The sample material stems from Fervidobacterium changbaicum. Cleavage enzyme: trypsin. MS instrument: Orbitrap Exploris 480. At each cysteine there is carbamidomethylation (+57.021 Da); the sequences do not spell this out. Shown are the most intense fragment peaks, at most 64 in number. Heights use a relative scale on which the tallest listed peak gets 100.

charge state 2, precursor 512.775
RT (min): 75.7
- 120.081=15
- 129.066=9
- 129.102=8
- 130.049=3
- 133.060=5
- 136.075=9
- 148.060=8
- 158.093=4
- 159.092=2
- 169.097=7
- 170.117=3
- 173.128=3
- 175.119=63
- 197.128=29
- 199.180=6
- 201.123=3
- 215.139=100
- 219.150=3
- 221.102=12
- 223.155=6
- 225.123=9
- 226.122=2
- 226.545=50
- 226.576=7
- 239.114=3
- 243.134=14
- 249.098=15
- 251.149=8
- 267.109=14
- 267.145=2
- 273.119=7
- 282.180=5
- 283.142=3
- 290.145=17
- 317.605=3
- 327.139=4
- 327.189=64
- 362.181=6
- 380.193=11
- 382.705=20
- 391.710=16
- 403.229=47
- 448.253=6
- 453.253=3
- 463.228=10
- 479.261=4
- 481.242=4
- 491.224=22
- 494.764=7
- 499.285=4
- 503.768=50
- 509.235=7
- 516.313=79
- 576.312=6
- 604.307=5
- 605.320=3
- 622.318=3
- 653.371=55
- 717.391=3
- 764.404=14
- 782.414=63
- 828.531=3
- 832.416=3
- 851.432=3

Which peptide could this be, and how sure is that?
EIEHLLDR 99%

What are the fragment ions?
y1-NH3+	158.093
y1+	175.119
a2+	215.139
int HL-CO	223.155
b2-H2O+	225.123
int EH-CO	239.114
b2+	243.134
int EH-H2O	249.098
int HL	251.149
int EH	267.109
y2-NH3+	273.119
y2+	290.145
y5++	327.189
int IEH-H2O	362.181
int IEH	380.193
y6-H2O++	382.705
y6++	391.710
y3+	403.229
y7++	448.253
int HLLD	479.261
a4+	481.242
b4-H2O+	491.224
y4-NH3+	499.285
parent-H2O++	503.768
b4+	509.235
y4+	516.313
b5-H2O+	604.307
b5+	622.318
y5+	653.371
b6-H2O+	717.391
y6-H2O+	764.404
y6+	782.414
b7-H2O+	832.416

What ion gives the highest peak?
For m/z 215.139, the assignment is a2+: the first 2 residues (EI), charge 1+, minus CO.

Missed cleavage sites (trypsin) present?
No missed sites.

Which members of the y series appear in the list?
y1, y2, y3, y4, y5, y6 and y7.